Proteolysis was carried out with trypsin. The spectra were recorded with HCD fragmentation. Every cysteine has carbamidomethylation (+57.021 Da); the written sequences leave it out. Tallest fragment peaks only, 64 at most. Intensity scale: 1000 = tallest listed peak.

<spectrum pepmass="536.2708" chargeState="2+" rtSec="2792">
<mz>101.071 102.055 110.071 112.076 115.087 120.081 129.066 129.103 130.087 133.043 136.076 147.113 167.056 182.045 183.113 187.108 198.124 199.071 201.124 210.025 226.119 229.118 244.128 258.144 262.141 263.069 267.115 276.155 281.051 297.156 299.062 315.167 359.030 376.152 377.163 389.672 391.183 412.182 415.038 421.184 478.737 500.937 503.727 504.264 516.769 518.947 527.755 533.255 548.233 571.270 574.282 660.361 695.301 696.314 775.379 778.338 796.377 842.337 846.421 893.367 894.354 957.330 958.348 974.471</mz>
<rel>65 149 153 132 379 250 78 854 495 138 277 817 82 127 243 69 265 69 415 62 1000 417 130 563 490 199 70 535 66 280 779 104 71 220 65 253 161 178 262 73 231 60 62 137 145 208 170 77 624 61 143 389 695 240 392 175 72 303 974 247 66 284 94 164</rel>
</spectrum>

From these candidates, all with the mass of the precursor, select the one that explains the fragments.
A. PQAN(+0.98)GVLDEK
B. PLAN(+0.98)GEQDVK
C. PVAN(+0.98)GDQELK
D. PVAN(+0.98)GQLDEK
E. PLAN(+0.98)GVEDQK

Final answer: A, PQAN(+0.98)GVLDEK. Matched b and y ions: 12 for A, 2 for B, 2 for C, 6 for D and 2 for E.

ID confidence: almost certain
Annotation: y1 at 147.113 | y2 at 276.155 | y3 at 391.183 | y4 at 504.264 | y6 at 660.361 | y7 at 775.379 | y8 at 846.421 | y9 at 974.471 | b2 at 226.119 | b3 at 297.156 | b4 at 412.182 | b8 at 796.377 | y1-H2O at 129.103 | y1-NH3 at 130.087 | y2-H2O at 258.144 | y9-H2O²⁺ at 478.737 | a2 at 198.124 | precursor-NH3²⁺ at 527.755 | int(LD-CO) at 201.124 | int(LD) at 229.118 | imm Q at 101.071 | imm E at 102.055